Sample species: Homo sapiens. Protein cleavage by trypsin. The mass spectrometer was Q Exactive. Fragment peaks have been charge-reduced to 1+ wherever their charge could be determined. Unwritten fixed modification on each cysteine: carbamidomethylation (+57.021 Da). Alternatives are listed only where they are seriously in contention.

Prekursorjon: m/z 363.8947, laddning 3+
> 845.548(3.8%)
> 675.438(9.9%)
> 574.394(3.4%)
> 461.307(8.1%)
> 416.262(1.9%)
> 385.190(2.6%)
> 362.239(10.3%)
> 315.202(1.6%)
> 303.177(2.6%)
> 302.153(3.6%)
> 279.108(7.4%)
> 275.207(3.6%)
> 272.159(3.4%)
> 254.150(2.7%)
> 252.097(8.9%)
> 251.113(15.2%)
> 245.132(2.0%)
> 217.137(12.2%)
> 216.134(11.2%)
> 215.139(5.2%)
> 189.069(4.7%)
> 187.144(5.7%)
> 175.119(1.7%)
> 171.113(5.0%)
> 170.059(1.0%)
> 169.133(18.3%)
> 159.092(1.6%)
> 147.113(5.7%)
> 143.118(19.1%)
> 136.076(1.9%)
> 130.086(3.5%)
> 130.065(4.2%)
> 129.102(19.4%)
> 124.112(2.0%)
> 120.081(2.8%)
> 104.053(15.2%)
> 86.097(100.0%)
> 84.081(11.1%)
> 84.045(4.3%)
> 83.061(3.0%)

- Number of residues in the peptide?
  Residues: 10.

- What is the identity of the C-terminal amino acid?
  It is lysine (K).

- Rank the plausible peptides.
  IMGITLVSKK, probability 99%

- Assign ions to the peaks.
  [(147.113, "y1"), (275.207, "y2"), (362.239, "y3"), (461.307, "y4"), (574.394, "y5"), (675.438, "y6"), (845.548, "y8"), (245.132, "b2"), (302.153, "b3"), (129.102, "y1-H2O"), (130.086, "y1-NH3"), (217.137, "a2"), (143.118, "GI-CO internal"), (171.113, "GI internal"), (187.144, "IT-CO internal"), (189.069, "MG internal"), (215.139, "IT internal"), (216.134, "SK internal"), (254.150, "GIT-H2O internal"), (272.159, "GIT internal"), (315.202, "VSK internal"), (84.081, "imm. K-NH3"), (86.097, "imm. L/I"), (104.053, "imm. M")]

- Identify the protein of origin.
  Lymphatic vessel endothelial hyaluronic acid receptor 1 (LYVE1, Q9Y5Y7), residues 38 to 47.